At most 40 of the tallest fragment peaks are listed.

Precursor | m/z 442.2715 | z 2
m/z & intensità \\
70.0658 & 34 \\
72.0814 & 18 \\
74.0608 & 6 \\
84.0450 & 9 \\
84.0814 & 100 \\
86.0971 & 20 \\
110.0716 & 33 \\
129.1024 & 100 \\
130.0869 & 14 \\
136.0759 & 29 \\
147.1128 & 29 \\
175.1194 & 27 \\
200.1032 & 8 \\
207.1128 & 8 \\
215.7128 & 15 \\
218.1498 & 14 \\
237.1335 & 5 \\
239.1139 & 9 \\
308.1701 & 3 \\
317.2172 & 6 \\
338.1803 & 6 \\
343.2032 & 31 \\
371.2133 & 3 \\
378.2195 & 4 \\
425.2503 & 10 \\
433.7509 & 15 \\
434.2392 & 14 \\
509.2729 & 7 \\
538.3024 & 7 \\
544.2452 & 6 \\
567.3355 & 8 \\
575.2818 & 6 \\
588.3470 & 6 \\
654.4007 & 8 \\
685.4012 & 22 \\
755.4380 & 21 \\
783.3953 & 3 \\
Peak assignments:
- 147.1128: y1 +K
- 218.1498: y2 +A
- 317.2172: y3 +V
- 654.4007: y6 +SLH
- 755.4380: y7 +T
- 378.2195: y7++
- 567.3355: b5
- 129.1024: y1-H2O
- 130.0869: y1-NH3
- 433.7509: precursor-NH3++
- 308.1701: int(HVA)
- 338.1803: int(SLH)
- 72.0814: V immonium
- 74.0608: T immonium
- 84.0814: K-NH3 immonium
- 86.0971: L/I immonium
- 110.0716: H immonium
Shortlist:
- KTSLHVAK | very strong, 99%
Intensity explained: 61%
Backbone bonds with an ion: 5 of 7
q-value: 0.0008
Taxon: Mus musculus
Measured neutral mass: 882.528 Da
Order not fixed by the main ion series: S3-H5

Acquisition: Source species: Mus musculus. Recorded for this sample: material: nuclear extract; extract: GFP-trap immunoprecipitate. Proteolysis: trypsin. Mass spectrometer Q Exactive HF-X, fragmentation HCD.